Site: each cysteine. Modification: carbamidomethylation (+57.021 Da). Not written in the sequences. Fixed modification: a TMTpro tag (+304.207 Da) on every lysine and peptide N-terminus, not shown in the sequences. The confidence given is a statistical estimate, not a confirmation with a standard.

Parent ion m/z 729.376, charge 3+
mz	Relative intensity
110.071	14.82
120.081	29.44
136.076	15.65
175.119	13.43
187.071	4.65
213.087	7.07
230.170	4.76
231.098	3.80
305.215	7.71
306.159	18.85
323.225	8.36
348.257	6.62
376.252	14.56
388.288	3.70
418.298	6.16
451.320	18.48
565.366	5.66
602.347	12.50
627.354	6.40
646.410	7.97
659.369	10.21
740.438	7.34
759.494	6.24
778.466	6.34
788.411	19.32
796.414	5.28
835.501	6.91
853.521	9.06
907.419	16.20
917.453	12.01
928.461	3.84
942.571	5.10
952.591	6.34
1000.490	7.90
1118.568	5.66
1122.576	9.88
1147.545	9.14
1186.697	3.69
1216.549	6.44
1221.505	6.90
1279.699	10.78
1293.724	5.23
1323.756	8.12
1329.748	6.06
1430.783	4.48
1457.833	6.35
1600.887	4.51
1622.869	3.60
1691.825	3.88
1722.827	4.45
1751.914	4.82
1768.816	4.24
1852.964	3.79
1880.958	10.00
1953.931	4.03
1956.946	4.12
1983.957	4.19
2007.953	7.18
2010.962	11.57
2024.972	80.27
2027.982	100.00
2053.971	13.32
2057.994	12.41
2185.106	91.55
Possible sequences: {"LFVGNLPPDITEEEMR with a sodium ion in place of a proton (+21.982 Da); the site is not settled": "90%"}
Source protein: Non-POU domain-containing octamer-binding protein (Nono, Q5FVM4); Residues: 81-96; Taxon: Rattus norvegicus
Peak identities: imm. F (120.081), y1 (175.119), tag ion (305.215), y2 (306.159), b1 (418.298), b2 (565.366), b5 (835.501), y7 (907.419), y10-NH3 (1221.505), b9 (1279.699), b12 (1622.869), b13 (1751.914), y15 (1768.816), a14 (1852.964), b14 (1880.958)

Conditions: Biological source: Rattus norvegicus. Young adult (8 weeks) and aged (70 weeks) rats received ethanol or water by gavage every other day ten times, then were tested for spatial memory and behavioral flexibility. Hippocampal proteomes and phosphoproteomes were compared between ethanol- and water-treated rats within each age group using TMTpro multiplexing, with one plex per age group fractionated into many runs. Sample details: material: hippocampus; time: aged (70 weeks old at start); tmt mix: ethanol gavage and water gavage rats; fraction: 2. Enzyme: trypsin. Spectra were acquired on Q Exactive HF.